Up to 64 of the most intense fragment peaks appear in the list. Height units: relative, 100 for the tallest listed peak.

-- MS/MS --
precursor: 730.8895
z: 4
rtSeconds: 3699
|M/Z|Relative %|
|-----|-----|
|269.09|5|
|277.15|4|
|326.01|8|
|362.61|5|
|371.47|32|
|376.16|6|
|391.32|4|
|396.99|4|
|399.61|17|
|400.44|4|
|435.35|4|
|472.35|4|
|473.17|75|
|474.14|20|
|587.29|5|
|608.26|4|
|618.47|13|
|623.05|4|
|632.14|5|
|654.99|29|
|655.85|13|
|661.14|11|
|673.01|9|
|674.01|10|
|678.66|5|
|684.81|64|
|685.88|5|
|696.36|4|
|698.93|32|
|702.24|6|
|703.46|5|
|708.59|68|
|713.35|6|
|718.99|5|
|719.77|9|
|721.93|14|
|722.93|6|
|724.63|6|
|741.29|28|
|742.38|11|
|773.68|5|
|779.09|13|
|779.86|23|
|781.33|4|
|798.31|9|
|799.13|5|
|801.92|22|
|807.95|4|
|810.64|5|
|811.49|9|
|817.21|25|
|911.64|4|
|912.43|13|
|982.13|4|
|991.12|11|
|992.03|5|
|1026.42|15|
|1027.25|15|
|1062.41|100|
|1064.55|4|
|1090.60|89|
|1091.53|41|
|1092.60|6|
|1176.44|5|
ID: [+229.1629]-QEEPPPGPQRPDPPASAAAGPGNPK[+229.1629]
Conf.: firm, 99%
Modifications: a TMT 6/10/11-plex tag on the N-terminus and a TMT 6/10/11-plex tag on K25
Elemental formula: C122[13C]8H204N34[15N]2O40
Monoisotopic mass: 2919.5245 Da
Precursor error: +1.5 ppm
Bonds covered: 10 of 24
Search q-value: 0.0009
Source protein: Telomerase RNA component interacting RNase (Trir, Q9D735)
Organism: Mus musculus
Neutral mass: 2919.529 Da
Order taken from the database: Q1-P4, P5-P11, D12-A15, S16-A17, P21-G22
Interpreted peaks: y(5)^2+ (371.47), y(1) (376.16), y(7)^2+ (435.35), y(2) (473.17), y(2) M+1 (474.14), y(3) (587.29), b(4)-17 (696.36), b(4) (713.35), b(11)^2+ (721.93), y(5) (741.29), y(5) M+1 (742.38), y(6) (798.31), y(6) M+1 (799.13), b(15)^2+ (912.43), b(17)^2+ (991.12), b(18)^2+ (1026.42), b(19)^2+ (1062.41), b(20)^2+ (1090.60)

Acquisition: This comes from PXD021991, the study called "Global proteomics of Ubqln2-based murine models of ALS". The study's record names Homo sapiens and Mus musculus. The sample: material: hippocampus; tmt channels: Ubqln2 knockout and wild type littermates mixed; method: TMT10-plex SPS-MS3, Orbitrap Fusion; fraction: 7. Enzyme: trypsin. Fragmentation type: CID. Fragments were measured at unit resolution, so match them within 0.5 m/z.